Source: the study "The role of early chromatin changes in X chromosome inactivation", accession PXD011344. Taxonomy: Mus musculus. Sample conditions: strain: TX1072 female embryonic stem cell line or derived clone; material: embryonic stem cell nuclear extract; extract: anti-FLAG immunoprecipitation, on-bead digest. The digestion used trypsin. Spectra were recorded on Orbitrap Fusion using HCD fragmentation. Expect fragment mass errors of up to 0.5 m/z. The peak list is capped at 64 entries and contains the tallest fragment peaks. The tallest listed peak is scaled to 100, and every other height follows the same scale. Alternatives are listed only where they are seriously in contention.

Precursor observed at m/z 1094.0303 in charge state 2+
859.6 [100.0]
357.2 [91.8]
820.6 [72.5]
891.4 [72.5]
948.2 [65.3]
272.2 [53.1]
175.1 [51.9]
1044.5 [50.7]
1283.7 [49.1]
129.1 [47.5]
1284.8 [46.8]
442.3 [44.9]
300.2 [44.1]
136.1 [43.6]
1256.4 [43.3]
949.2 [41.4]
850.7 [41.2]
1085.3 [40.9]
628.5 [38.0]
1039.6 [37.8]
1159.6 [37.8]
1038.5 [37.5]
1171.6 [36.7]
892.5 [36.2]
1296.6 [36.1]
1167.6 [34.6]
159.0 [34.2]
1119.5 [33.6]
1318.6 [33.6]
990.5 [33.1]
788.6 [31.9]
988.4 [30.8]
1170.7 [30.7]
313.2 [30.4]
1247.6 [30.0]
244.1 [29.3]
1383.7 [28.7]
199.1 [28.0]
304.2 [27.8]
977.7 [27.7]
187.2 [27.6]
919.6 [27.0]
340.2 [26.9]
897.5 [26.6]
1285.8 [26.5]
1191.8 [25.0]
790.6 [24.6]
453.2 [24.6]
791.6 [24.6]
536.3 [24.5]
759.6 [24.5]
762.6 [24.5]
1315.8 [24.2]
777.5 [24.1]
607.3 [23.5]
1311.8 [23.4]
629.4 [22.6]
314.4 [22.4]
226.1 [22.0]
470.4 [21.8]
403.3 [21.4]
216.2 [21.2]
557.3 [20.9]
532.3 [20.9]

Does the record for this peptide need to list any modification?
None.

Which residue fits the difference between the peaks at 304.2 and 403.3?
The residue matching the gap of 99.1 is valine (V), residue mass 99.1.

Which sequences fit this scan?
WIGLPTNSAQECQNLEVER [high]

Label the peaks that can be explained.
859.6 is y15++; 357.2 is b3; 272.2 is a2; 175.1 is y1; 300.2 is b2; 1085.3 is precursor-H2O++; 1119.5 is y9; 1318.6 is y11; 990.5 is y8; 1247.6 is y10; 304.2 is y2; 759.6 is y6; 470.4 is b4; 403.3 is y3; 532.3 is y4

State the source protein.
Transcription factor Dp-1 (Tfdp1, Q08639), residues 191 to 209.

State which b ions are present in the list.
b2, b3 and b4.

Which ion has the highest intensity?
m/z 859.6 = y15++; the last 15 residues (PTNSAQECQNLEVER), charge 2+.